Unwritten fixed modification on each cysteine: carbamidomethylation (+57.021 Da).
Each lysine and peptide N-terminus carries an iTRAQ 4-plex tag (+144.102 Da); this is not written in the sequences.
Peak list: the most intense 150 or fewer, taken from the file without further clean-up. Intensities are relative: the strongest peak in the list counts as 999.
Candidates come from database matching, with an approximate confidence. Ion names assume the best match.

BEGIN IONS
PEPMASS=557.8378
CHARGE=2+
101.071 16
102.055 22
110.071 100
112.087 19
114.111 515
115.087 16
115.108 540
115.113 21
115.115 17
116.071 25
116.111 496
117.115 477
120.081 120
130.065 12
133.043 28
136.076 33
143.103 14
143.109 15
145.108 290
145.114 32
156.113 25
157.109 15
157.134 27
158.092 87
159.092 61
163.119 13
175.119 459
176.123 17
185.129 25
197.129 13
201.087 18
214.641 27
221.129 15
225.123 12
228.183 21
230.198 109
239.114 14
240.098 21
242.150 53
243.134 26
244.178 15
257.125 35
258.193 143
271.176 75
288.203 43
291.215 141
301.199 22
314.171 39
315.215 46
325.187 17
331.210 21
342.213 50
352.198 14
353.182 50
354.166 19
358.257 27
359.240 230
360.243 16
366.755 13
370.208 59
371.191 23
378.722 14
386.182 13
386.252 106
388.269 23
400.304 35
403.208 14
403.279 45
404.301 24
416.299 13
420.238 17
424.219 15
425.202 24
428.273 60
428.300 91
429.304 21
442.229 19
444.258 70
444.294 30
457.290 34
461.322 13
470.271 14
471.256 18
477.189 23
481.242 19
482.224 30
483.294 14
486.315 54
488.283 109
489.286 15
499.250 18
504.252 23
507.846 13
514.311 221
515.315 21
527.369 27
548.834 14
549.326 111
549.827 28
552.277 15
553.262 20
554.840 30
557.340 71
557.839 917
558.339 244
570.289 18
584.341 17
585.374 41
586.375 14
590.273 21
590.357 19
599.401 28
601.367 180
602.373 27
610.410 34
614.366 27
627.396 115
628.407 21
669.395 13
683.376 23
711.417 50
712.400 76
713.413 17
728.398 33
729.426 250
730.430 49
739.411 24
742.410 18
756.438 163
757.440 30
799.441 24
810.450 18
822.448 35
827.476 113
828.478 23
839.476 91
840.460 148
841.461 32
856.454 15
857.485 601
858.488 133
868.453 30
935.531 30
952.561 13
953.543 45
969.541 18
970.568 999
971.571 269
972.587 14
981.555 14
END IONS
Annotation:
- immonium Q, 101.071
- immonium E, 102.055
- immonium R-NH3, 112.087
- reporter ion, 114.111
- reporter ion, 115.108
- reporter ion, 115.113
- reporter ion, 115.115
- reporter ion, 116.111
- reporter ion, 117.115
- cleaved tag, 145.108
- y1-H2O, 157.109
- internal AL-CO, 157.134
- y1-NH3, 158.092
- y1, 175.119
- y1 13C, 176.123
- internal AL, 185.129
- internal EA, 201.087
- internal LE-H2O, 225.123
- a1, 230.198
- internal QL, 242.150
- internal LE, 243.134
- internal QQ, 257.125
- b1, 258.193
- y2-NH3, 271.176
- y2, 288.203
- internal LEA, 314.171
- y3-NH3, 342.213
- internal QLE-H2O, 353.182
- a2, 358.257
- y3, 359.240
- y3 13C, 360.243
- internal QQL, 370.208
- internal QLE, 371.191
- b2, 386.252
- y7-H2O++, 420.238
- internal QLEA, 442.229
- y4-H2O, 470.271
- y4-NH3, 471.256
- a3, 486.315
- y4, 488.283
- y4 13C, 489.286
- internal QQLE, 499.250
- b3, 514.311
- b3 13C, 515.315
- p-H2O++, 548.834
- p-NH3++, 549.326
- p-NH3++ 13C, 549.827
- p++, 557.839
- p++ 13C, 558.339
- y5-NH3, 584.341
- a4, 599.401
- y5, 601.367
- y5 13C, 602.373
- b4, 627.396
- y6-H2O, 711.417
- y6-NH3, 712.400
- y6, 729.426
- y6 13C, 730.430
- b5-NH3, 739.411
- b5, 756.438
- b5 13C, 757.440
- b6-NH3, 810.450
- b6, 827.476
- b6 13C, 828.478
- y7-H2O, 839.476
- y7-NH3, 840.460
- y7-NH3 13C, 841.461
- y7, 857.485
- y7 13C, 858.488
Shortlist:
* LQQLEALR (confidence 0.99)
Modified residues: only the fixed ones; Error: -1.6 ppm; Observed mass: 1113.661 Da; Residues the ladder does not order: none

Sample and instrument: The sample analysed here came from Mus musculus. Sample conditions: material: sperm; itraq mix: Cmtm4 knockout and wild type. Digestion was done with trypsin. The data come from Q Exactive.